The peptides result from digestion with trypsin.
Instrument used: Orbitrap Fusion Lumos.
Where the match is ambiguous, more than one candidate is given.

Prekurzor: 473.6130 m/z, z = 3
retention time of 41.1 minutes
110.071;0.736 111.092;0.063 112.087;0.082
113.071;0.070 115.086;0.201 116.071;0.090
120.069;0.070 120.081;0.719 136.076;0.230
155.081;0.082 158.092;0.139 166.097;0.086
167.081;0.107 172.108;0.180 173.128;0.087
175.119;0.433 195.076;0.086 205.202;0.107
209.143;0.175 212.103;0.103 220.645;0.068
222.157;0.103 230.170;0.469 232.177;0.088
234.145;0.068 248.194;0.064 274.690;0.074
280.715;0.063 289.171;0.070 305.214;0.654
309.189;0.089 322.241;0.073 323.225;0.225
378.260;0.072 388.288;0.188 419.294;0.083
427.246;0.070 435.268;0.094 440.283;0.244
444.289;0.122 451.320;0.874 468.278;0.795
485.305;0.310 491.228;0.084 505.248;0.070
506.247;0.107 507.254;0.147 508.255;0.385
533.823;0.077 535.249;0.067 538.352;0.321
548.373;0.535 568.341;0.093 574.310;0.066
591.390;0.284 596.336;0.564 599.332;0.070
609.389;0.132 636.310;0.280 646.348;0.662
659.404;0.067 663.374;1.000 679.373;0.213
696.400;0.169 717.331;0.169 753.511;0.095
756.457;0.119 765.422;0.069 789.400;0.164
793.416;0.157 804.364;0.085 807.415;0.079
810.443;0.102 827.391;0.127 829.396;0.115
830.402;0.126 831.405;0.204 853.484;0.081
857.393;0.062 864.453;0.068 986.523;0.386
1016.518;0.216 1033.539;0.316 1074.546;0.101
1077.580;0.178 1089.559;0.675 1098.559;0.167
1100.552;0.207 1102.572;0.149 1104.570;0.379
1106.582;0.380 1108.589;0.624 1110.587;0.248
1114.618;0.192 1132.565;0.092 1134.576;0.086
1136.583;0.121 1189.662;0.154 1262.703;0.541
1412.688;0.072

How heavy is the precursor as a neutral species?
1417.817 Da. Working: subtract the proton mass 1.00728 from the m/z, then multiply by 3.

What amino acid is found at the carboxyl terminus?
K, that is, lysine.

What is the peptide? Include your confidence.
(tmtpro)-RSDFASK(tmtpro)
Probability correct: 0.98
Close rivals: none close

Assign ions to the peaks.
immonium R-NH3 = 112.087, immonium F = 120.081, tag ion = 305.214, y1 = 451.320, y2 = 538.352, y3 = 609.389, b3-NH3 = 646.348, b3 = 663.374, y4 = 756.457, b4-NH3 = 793.416, b4 = 810.443, b5-NH3 = 864.453

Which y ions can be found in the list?
y1, y2, y3 and y4.